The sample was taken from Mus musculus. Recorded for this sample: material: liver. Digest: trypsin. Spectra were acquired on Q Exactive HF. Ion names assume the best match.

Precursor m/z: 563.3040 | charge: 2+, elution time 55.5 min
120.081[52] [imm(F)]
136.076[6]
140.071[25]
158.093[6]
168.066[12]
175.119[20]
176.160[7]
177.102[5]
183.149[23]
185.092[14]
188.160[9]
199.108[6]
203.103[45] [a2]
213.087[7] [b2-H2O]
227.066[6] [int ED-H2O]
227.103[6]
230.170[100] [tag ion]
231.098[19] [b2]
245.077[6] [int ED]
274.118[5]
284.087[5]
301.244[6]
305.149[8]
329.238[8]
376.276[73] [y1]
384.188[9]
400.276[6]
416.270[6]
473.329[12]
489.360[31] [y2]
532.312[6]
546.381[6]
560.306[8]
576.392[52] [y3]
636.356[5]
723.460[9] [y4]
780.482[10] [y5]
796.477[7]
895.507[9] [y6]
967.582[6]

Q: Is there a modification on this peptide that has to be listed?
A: Yes. Modification entry: a TMT 6/10/11-plex tag on K8.

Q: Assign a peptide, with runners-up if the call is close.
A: TEDGFSLK[TMT6plex] 0.99

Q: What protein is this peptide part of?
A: Antithrombin-III (Serpinc1, P32261), residues 358 to 365.

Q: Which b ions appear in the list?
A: b2.